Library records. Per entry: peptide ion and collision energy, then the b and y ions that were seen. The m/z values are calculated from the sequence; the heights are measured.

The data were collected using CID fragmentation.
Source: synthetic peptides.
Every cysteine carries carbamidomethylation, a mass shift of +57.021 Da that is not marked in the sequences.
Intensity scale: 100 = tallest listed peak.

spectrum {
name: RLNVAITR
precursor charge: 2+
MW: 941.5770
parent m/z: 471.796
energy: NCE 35
Product m/z | INTENSITY [%] | label
175.119 | 72 | y1+
242.156 | 6 | b4++
270.192 | 2 | b2+
276.167 | 8 | y2+
280.182 | 1 | y5++
334.216 | 2 | b6++
384.235 | 16 | b3+
384.740 | 16 | b7++
389.251 | 5 | y3+
460.288 | 15 | y4+
483.304 | 13 | b4+
554.341 | 53 | b5+
559.356 | 15 | y5+
667.425 | 100 | b6+
673.399 | 43 | y6+
768.473 | 76 | b7+
786.483 | 62 | y7+
}

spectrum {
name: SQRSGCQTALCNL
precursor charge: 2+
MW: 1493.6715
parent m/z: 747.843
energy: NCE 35
Product m/z | INTENSITY [%] | label
216.098 | 1 | b2+
246.145 | 9 | y2+
372.199 | 22 | b3+
406.175 | 43 | y3+
453.198 | 4 | b8++
459.231 | 8 | b4+
516.253 | 11 | b5+
519.260 | 32 | y4+
545.259 | 12 | b10++
590.297 | 23 | y5+
625.274 | 40 | b11++
640.298 | 20 | y11++
676.283 | 16 | b6+
682.296 | 50 | b12++
691.344 | 31 | y6+
704.327 | 12 | y12++
804.342 | 25 | b7+
819.403 | 7 | y7+
905.389 | 32 | b8+
976.427 | 69 | b9+
979.434 | 9 | y8+
1036.455 | 6 | y9+
1089.511 | 100 | b10+
1123.487 | 13 | y10+
1249.541 | 40 | b11+
1279.588 | 10 | y11+
}

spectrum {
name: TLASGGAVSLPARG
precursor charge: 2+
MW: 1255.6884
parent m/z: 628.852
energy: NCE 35
Product m/z | INTENSITY [%] | label
215.139 | 7 | b2+
232.140 | 1 | y2+
286.176 | 6 | b3+
303.178 | 1 | y3+
350.211 | 1 | y7++
373.208 | 4 | b4+
385.730 | 1 | y8++
400.230 | 100 | y4+
414.240 | 1 | y9++
430.230 | 2 | b5+
486.267 | 1 | y11++
487.251 | 3 | b6+
513.314 | 35 | y5+
521.786 | 27 | y12++
558.288 | 13 | b7+
578.328 | 1 | y13++
591.336 | 15 | b13++
600.346 | 86 | y6+
657.357 | 25 | b8+
699.415 | 42 | y7+
744.389 | 13 | b9+
770.452 | 10 | y8+
827.473 | 16 | y9+
857.473 | 26 | b10+
884.495 | 20 | y10+
954.525 | 1 | b11+
971.527 | 22 | y11+
1025.563 | 2 | b12+
1042.564 | 23 | y12+
1155.648 | 1 | y13+
}

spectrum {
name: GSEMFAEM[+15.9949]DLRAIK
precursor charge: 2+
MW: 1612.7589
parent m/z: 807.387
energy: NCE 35
Product m/z | INTENSITY [%] | label
260.197 | 4 | y2+
274.103 | 6 | b3+
331.234 | 9 | y3+
405.144 | 9 | b4+
487.335 | 23 | y4+
496.266 | 2 | y8++
552.212 | 8 | b5+
600.419 | 84 | y5+
605.318 | 21 | y10++
623.249 | 9 | b6+
642.273 | 34 | b11++
670.839 | 34 | y11++
677.792 | 30 | b12++
715.446 | 27 | y6+
734.334 | 31 | b13++
735.360 | 18 | y12++
752.292 | 16 | b7+
778.876 | 100 | y13++
862.482 | 16 | y7+
899.327 | 7 | b8+
991.524 | 13 | y8+
1014.354 | 19 | b9+
1062.561 | 26 | y9+
1127.438 | 8 | b10+
1209.630 | 14 | y10+
1283.539 | 12 | b11+
1340.670 | 6 | y11+
1354.577 | 19 | b12+
1467.661 | 41 | b13+
}

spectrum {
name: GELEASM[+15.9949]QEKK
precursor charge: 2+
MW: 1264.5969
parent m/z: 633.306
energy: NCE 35
Product m/z | INTENSITY [%] | label
187.071 | 5 | b2+
275.208 | 30 | y2+
300.155 | 18 | b3+
340.176 | 1 | y5++
404.250 | 4 | y3+
419.210 | 10 | y7++
429.198 | 13 | b4+
483.732 | 12 | y8++
500.235 | 11 | b5+
532.309 | 13 | y4+
540.274 | 100 | y9++
560.253 | 49 | b10++
587.267 | 20 | b6+
679.344 | 14 | y5+
734.303 | 4 | b7+
766.376 | 64 | y6+
837.413 | 67 | y7+
862.361 | 4 | b8+
966.456 | 26 | y8+
991.404 | 47 | b9+
1079.540 | 13 | y9+
1119.499 | 56 | b10+
}

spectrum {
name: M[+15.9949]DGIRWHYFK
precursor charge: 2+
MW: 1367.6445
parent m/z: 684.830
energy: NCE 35
Product m/z | INTENSITY [%] | label
263.070 | 2 | b2+
294.181 | 17 | y2+
295.142 | 1 | b5++
320.091 | 1 | b3+
388.181 | 2 | b6++
390.695 | 1 | y5++
433.175 | 1 | b4+
456.711 | 32 | b7++
457.245 | 32 | y3+
525.288 | 6 | y7++
538.243 | 50 | b8++
553.798 | 100 | y8++
589.276 | 12 | b5+
594.303 | 6 | y4+
611.777 | 61 | b9++
775.356 | 7 | b6+
780.383 | 5 | y5+
912.414 | 35 | b7+
936.484 | 5 | y6+
1049.568 | 1 | y7+
1075.478 | 35 | b8+
1106.589 | 2 | y8+
1221.616 | 2 | y9+
1222.546 | 10 | b9+
}

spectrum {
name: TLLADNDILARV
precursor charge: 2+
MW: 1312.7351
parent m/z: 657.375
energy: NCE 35
Product m/z | INTENSITY [%] | label
215.139 | 13 | b2+
274.187 | 18 | y2+
328.223 | 16 | b3+
343.713 | 1 | y6++
345.224 | 22 | y3+
399.260 | 8 | b4+
458.248 | 33 | y8++
458.309 | 33 | y4+
493.767 | 1 | y9++
514.287 | 8 | b5+
550.309 | 71 | y10++
571.393 | 10 | y5+
598.835 | 100 | b11++
606.851 | 3 | y11++
628.330 | 4 | b6+
686.420 | 9 | y6+
743.357 | 6 | b7+
800.462 | 15 | y7+
856.441 | 11 | b8+
915.489 | 35 | y8+
969.525 | 14 | b9+
986.527 | 55 | y9+
1040.562 | 14 | b10+
1099.611 | 37 | y10+
1196.663 | 1 | b11+
1212.695 | 1 | y11+
}

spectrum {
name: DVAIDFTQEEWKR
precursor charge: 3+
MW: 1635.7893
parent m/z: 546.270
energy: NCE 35
Product m/z | INTENSITY [%] | label
175.119 | 1 | y1+
215.103 | 8 | b2+
245.150 | 1 | y3++
286.140 | 3 | b3+
374.193 | 1 | y5++
399.224 | 2 | b4+
438.222 | 1 | y6++
488.746 | 1 | y7++
489.293 | 1 | y3+
514.251 | 1 | b5+
562.280 | 1 | y8++
618.336 | 1 | y4+
619.794 | 14 | y9++
661.319 | 1 | b6+
676.336 | 18 | y10++
711.854 | 100 | y11++
747.378 | 2 | y5+
761.388 | 1 | y12++
762.367 | 1 | b7+
875.437 | 1 | y6+
890.425 | 1 | b8+
976.485 | 1 | y7+
1148.511 | 1 | b10+
}

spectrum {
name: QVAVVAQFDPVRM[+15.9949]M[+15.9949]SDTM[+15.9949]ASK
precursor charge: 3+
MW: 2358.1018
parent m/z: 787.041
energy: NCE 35
Product m/z | INTENSITY [%] | label
228.134 | 1 | b2+
234.145 | 1 | y2+
299.171 | 4 | b3+
305.182 | 1 | y3+
334.650 | 1 | y6++
378.166 | 1 | y7++
398.240 | 4 | b4+
451.683 | 1 | y8++
452.217 | 3 | y4+
497.308 | 4 | b5+
525.201 | 2 | y9++
553.265 | 6 | y5+
568.345 | 2 | b6+
603.252 | 7 | y10++
668.292 | 2 | y6+
696.404 | 4 | b7+
701.312 | 65 | y12++
729.382 | 2 | b13++
755.324 | 18 | y7+
758.826 | 11 | y13++
802.900 | 1 | b14++
832.360 | 38 | y14++
843.472 | 2 | b8+
846.416 | 2 | b15++
896.389 | 41 | y15++
902.359 | 1 | y8+
903.929 | 3 | b16++
931.908 | 100 | y16++
958.499 | 4 | b9+
981.442 | 57 | y17++
1027.971 | 1 | b18++
1030.976 | 14 | y18++
1049.395 | 3 | y9+
1055.552 | 2 | b10+
1063.489 | 1 | b19++
1116.029 | 2 | y20++
1154.620 | 1 | b11+
1205.496 | 1 | y10+
1304.564 | 1 | y11+
1310.722 | 1 | b12+
1401.617 | 1 | y12+
}

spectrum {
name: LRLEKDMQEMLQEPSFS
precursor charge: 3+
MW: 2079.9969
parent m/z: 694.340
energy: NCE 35
Product m/z | INTENSITY [%] | label
253.118 | 3 | y2+
270.192 | 1 | b2+
340.150 | 1 | y3+
378.224 | 1 | b6++
383.277 | 2 | b3+
437.203 | 23 | y4+
507.774 | 2 | b8++
512.319 | 2 | b4+
566.246 | 8 | y5+
572.295 | 3 | b9++
637.815 | 22 | b10++
640.414 | 8 | b5+
694.304 | 1 | y6+
694.357 | 1 | b11++
755.441 | 2 | b6+
758.387 | 26 | b12++
785.350 | 2 | y13++
807.388 | 2 | y7+
822.908 | 100 | b13++
849.871 | 1 | y14++
871.434 | 3 | b14++
886.482 | 1 | b7+
906.413 | 32 | y15++
914.950 | 29 | b15++
938.429 | 2 | y8+
984.464 | 1 | y16++
988.484 | 16 | b16++
1014.540 | 1 | b8+
1067.471 | 1 | y9+
1143.583 | 1 | b9+
1274.623 | 1 | b10+
}